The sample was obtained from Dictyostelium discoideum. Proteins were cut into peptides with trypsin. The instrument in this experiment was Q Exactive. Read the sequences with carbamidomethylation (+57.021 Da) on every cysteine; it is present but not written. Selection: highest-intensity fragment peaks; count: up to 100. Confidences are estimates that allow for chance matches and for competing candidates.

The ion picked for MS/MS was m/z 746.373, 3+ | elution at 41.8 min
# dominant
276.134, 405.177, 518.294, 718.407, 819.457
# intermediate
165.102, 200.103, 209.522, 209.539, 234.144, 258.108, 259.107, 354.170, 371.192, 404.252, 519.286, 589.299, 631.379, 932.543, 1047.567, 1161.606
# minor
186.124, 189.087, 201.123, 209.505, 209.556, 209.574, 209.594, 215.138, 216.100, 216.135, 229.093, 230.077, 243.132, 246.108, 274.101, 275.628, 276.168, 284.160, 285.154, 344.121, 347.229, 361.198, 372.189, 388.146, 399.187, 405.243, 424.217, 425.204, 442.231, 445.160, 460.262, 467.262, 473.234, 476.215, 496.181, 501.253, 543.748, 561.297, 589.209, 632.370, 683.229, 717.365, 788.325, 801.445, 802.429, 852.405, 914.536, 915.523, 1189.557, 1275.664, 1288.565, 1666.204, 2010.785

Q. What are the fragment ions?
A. y2 +SK = 234.144, y3 +L = 347.229, y4 +G = 404.252, y5 +N = 518.294, y6 +I = 631.379, y7 +S = 718.407, y8 +T = 819.457, y9 +L = 932.543, y10 +D = 1047.567, y11 +N = 1161.606, y12 +N = 1275.664, b2 +FQ = 276.134, b3 +E = 405.177, b5 +LA = 589.299, b6 +Q = 717.365, y2-H2O = 216.135, y8-H2O = 801.445, y8-NH3 = 802.429, y9-H2O = 914.536, y9-NH3 = 915.523, b2-NH3 = 259.107, b3-NH3 = 388.146, ST internal = 189.087, AQ internal = 200.103, SI internal = 201.123, LT internal = 215.138, TN internal = 216.100, NN internal = 229.093, ND internal = 230.077, EL internal = 243.132, GST internal = 246.108, QE internal = 258.108, ING internal = 285.154, NND internal = 344.121, QEL internal = 371.192, SING internal = 372.189, QELA internal = 442.231

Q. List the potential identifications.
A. FQELAQGSTNNDLTSINGLSK, probability 0.99